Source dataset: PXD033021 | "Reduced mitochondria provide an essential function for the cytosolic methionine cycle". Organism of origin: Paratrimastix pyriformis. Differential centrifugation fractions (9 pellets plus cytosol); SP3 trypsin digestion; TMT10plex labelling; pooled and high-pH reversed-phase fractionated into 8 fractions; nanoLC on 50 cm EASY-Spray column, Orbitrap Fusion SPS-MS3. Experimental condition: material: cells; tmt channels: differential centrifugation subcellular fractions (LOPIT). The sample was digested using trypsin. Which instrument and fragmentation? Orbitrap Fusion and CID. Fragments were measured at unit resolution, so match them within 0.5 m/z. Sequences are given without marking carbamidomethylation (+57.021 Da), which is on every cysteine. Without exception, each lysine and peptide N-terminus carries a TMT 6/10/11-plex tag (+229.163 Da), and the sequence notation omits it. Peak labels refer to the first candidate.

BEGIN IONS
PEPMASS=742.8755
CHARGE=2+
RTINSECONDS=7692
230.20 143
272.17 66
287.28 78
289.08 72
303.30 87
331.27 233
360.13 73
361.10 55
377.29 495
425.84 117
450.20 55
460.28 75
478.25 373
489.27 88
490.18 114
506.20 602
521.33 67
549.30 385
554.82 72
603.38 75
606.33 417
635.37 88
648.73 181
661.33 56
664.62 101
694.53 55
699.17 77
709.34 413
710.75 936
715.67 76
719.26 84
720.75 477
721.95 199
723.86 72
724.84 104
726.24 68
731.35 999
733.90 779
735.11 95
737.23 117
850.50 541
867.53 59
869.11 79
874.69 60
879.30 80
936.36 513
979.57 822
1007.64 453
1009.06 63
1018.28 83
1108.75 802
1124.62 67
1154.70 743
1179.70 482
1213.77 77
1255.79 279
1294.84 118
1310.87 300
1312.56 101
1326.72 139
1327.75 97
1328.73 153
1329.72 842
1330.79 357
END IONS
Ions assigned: y3 +AMR at 377.29; y4 +E at 506.20; y5 +E at 635.37; y7 +ML at 879.30; y8 +G at 936.36; y9 +A at 1007.64; y10 +F at 1154.70; b1 +T at 331.27; b2 +F at 478.25; b3 +A at 549.30; b4 +G at 606.33; b5 +M at 737.23; b6 +L at 850.50; b7 +E at 979.57; b8 +E at 1108.75; b9 +A at 1179.70; b10 +M at 1310.87; y2-NH3 at 289.08; y3-NH3 at 360.13; y4-NH3 at 489.27; b2-H2O at 460.28; b5-H2O at 719.26; a1 at 303.30; a2 at 450.20; a3 at 521.33; parent-H2O++ at 733.90
Suggested sequence: TFAGMLEEAMR
Confidence: high
PTMs: only the fixed ones
Formula: C61[13C]4H106N15[15N]O19S2
Precursor mass error: -0.1 ppm
Intensity explained: 55%
Protein match: Heat shock 70 kDa protein 14 (PAPYR_6858, A0ABQ8UEE5)
Taxon: Paratrimastix pyriformis